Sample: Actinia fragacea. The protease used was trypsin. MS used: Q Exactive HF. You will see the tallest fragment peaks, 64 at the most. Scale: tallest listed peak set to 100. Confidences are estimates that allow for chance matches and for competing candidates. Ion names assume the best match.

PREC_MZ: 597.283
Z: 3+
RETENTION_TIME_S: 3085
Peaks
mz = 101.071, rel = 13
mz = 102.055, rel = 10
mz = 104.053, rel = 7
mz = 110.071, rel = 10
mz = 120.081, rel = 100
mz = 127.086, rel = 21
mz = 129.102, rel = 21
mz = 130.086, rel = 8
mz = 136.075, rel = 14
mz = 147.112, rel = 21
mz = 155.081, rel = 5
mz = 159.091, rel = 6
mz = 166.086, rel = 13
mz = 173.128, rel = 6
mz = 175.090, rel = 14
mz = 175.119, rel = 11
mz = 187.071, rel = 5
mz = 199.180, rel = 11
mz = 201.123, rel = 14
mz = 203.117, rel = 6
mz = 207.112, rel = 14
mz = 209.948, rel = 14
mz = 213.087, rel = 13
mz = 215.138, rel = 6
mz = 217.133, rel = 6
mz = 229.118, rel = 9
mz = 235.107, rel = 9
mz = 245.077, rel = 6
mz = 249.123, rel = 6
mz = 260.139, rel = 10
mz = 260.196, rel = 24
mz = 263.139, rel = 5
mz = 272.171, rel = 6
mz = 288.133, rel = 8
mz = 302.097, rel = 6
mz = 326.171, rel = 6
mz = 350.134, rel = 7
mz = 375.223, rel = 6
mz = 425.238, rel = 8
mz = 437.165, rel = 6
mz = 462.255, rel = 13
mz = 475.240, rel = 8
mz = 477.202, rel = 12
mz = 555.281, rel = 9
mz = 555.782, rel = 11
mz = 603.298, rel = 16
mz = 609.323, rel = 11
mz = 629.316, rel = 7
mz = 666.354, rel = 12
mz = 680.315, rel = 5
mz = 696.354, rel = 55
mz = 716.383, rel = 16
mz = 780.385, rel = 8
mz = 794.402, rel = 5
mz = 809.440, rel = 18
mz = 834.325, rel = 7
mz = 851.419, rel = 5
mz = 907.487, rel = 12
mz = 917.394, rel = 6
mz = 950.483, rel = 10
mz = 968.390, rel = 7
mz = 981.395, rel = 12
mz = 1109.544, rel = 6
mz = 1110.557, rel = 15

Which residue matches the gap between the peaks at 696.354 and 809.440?
Gap: 113.086 | Match: leucine or isoleucine (L/I) | Residue mass: 113.084

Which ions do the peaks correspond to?
147.112 → y_1 +K
260.196 → y_2 +L
375.223 → y_3 +D
462.255 → y_4 +S
609.323 → y_5 +F
696.354 → y_6 +S
809.440 → y_7 +I
834.325 → b_8
981.395 → b_9 +F
129.102 → y_1-H2O
130.086 → y_1-NH3
917.394 → b_9-CH4SO
350.134 → internal-FSD
437.165 → internal-SFSD
104.053 → immonium M
120.081 → immonium F

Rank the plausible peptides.
VM[Oxidation]DKDGDGFISFSDLK (confidence 0.99)